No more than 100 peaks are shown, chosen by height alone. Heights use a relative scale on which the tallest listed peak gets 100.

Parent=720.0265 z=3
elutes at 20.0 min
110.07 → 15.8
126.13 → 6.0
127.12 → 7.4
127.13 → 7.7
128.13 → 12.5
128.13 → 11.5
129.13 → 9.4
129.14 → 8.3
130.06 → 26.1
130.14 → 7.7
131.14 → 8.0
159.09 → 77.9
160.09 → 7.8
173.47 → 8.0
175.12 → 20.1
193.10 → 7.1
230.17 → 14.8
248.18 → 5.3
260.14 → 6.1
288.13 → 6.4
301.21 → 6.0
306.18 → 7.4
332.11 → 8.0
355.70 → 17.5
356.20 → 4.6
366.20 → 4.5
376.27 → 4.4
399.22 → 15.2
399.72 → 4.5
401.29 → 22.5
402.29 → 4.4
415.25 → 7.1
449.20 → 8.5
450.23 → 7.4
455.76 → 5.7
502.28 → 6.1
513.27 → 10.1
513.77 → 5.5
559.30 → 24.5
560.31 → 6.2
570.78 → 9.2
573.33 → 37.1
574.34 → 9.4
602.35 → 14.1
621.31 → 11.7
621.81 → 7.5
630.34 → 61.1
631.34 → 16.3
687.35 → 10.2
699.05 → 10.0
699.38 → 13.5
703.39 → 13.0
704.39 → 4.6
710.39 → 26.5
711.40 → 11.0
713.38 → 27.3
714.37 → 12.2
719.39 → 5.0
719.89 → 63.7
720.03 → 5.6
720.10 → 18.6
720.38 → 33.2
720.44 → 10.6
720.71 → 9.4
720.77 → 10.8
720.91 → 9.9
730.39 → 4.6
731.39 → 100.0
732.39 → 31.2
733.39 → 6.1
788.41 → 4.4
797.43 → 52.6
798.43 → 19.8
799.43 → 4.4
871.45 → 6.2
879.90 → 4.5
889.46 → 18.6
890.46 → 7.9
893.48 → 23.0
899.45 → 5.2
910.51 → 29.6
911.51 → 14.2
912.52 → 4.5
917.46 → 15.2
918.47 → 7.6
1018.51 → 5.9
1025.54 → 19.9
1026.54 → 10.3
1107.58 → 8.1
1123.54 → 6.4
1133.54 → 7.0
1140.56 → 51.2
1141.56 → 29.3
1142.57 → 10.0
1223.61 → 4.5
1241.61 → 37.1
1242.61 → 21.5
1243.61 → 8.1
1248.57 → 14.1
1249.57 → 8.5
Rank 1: (tmt)-ANSGATWTN(deam)DISHGDLIR
Confidence: high, 99%
Theoretical neutral mass: 2157.0654 Da
Backbone bonds with an ion: 15 of 17
Species: Chaetomium thermophilum
Marked peaks: 110.07 is H immonium | 126.13 is reporter ion | 127.12 is reporter ion | 127.13 is reporter ion | 128.13 is reporter ion | 128.13 is reporter ion | 129.13 is reporter ion | 129.14 is reporter ion | 130.14 is reporter ion | 131.14 is reporter ion | 159.09 is W immonium | 160.09 is W immonium isotope | 175.12 is y1 | 230.17 is intact tag | 260.14 is internal TW-CO | 288.13 is internal TW | 301.21 is b1 | 332.11 is internal TN(deam)D | 355.70 is y6++ | 356.20 is y6++ isotope | 399.22 is y7++ | 399.72 is y7++ isotope | 401.29 is y3 | 402.29 is y3 isotope | 415.25 is b2 | 455.76 is y8++ | 502.28 is b3 | 513.27 is y9++ | 513.77 is y9++ isotope | 559.30 is b4 | 560.31 is b4 isotope | 570.78 is y10++ | 573.33 is y5 | 574.34 is y5 isotope | 602.35 is a5 | 621.31 is y11++ | 621.81 is y11++ isotope | 630.34 is b5 | 631.34 is b5 isotope | 703.39 is a6 | 704.39 is a6 isotope | 710.39 is y6 | 711.40 is y6 isotope | 713.38 is b6-H2O | 720.03 is precursor+++ | 731.39 is b6 | 732.39 is b6 isotope | 733.39 is b6 2nd isotope | 797.43 is y7 | 798.43 is y7 isotope | 799.43 is y7 2nd isotope | 893.48 is y8-NH3 | 899.45 is b7-H2O | 910.51 is y8 | 911.51 is y8 isotope | 912.52 is y8 2nd isotope | 917.46 is b7 | 918.47 is b7 isotope | 1018.51 is b8 | 1025.54 is y9 | 1026.54 is y9 isotope | 1123.54 is y10-NH3 | 1133.54 is b9 | 1140.56 is y10 | 1141.56 is y10 isotope | 1142.57 is y10 2nd isotope | 1223.61 is y11-H2O | 1241.61 is y11 | 1242.61 is y11 isotope | 1243.61 is y11 2nd isotope | 1248.57 is b10 | 1249.57 is b10 isotope

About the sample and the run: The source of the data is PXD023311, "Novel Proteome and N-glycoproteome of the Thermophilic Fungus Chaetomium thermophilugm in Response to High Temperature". The material is from Thermochaetoides thermophila. Recorded for this sample: strain: CGMCC 3.17990; material: mycelium; medium: CCM medium; time: 3 days growth; temperature: 30, 50 and 55 °C mixed in one TMT set; fraction: 10. The peptides result from digestion with trypsin. Instrument: Q Exactive Plus; fragmentation: HCD.